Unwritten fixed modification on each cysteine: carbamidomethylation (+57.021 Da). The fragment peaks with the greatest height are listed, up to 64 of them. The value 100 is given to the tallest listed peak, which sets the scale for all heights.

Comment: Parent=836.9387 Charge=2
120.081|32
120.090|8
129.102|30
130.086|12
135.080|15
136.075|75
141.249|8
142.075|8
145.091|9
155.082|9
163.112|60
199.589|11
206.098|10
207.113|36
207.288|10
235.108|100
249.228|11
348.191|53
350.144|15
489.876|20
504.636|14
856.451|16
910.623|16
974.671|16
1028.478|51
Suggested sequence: YALIALNQFSSFGNK
Reliability: 60%
Observed mass: 1671.863 Da
Peak labels: 1028.48 [y(9)], 235.11 [b(2)], 348.19 [b(3)], 129.10 [y(1)-H2O], 130.09 [y(1)-NH3], 207.11 [a(2)], 120.08 [F immonium], 136.08 [Y immonium]

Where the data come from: The sample was sourced from Synechococcus elongatus PCC 7942 = FACHB-805. Sample details: strain: PCC 7942; material: cells; genotype: sucrose export strain (CscB-SPS); extract: streptavidin-enriched biotinylated proteins; comparison: CikB-APEX2 bait versus parent strain without fusion. Protein digestion was performed with trypsin. The mass spectrometer used for acquisition was Q Exactive. Peaks come from MaxQuant's processed lists, in which most multiply charged fragments are given as 1+.